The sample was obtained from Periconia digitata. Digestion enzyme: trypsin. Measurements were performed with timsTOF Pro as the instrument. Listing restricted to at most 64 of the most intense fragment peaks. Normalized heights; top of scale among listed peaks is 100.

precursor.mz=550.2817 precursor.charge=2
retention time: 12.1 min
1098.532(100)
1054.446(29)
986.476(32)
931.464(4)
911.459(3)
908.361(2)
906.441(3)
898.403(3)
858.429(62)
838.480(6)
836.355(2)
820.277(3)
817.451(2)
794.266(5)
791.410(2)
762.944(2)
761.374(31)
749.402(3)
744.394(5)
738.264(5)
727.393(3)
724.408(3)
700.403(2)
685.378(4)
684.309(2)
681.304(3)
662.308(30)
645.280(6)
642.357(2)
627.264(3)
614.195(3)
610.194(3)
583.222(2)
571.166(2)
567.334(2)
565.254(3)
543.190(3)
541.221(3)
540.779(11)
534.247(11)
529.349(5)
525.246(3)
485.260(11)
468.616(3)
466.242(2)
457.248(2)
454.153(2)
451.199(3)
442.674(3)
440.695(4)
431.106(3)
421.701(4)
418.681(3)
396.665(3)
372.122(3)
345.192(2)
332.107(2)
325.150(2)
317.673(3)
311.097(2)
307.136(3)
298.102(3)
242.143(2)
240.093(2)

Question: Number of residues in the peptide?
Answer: 10 residues.

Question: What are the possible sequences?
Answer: LGAPVQETER 0.99

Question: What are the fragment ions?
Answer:
  534.25 y4
  645.28 y5-NH3
  662.31 y5
  761.37 y6
  858.43 y7
  911.46 y8-H2O
  986.48 y9

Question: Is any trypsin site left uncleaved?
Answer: Count: 0.

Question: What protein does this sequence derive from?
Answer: Syntaxin (PDIGIT_LOCUS6633, A0A9W4UCB5), residues 293 to 302.

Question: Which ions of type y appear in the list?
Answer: y4, y5, y6, y7 and y9.